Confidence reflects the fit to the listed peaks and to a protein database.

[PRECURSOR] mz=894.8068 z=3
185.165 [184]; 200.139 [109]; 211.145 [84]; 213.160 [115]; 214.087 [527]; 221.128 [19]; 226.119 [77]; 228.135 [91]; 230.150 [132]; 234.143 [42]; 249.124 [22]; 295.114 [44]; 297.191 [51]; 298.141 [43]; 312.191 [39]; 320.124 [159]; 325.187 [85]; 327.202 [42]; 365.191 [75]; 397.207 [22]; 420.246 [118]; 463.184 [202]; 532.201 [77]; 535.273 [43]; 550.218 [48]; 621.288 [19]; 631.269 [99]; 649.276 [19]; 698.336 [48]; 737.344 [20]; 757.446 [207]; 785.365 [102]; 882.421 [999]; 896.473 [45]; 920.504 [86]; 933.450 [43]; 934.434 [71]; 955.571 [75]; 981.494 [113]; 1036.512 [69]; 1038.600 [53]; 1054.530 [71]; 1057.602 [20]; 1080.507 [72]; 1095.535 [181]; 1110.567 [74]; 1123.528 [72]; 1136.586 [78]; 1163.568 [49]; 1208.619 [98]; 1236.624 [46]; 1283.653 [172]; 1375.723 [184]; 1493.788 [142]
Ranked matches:
* VITKPLTMATFGDVLNVPSYDSVSK: 99%
Monoisotopic mass: 2681.3986 Da; Precursor mass error: -0.0 ppm; Intensity explained: 60%; Measured neutral mass: 2681.399 Da
Matched peaks:
- a2, 185.165
- internal-LN-CO, 200.139
- internal-PL, 211.145
- b2, 213.160
- internal-TF-CO, 221.128
- internal-LN, 228.135
- internal-TK, 230.150
- y2, 234.143
- internal-TF, 249.124
- internal-PLT, 312.191
- internal-FGD, 320.124
- internal-TKP, 327.202
- y4, 420.246
- internal-PSYD, 463.184
- y5, 535.273
- internal-PSYDS, 550.218
- y6, 698.336
- y7, 785.365
- y8, 882.421
- b9, 955.571
- y9, 981.494
- b10-H2O, 1038.600
- y10, 1095.535
- y11, 1208.619
- y24-NH3^2, 1283.653
- b13, 1375.723

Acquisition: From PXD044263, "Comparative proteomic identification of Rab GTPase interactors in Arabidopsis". Sample origin: Arabidopsis thaliana. Sample conditions: strain: Col-0; material: roots; treatment: naphthyl acetic acid; dose: 5 µM; time: 3 days after treatment (17 days growth); medium: 0.3x Murashige and Skoog, 1% sucrose, liquid; extract: anti-GFP co-immunoprecipitation of crosslinked microsomes. Protein digestion was performed with trypsin. What were the spectra measured on? Q Exactive.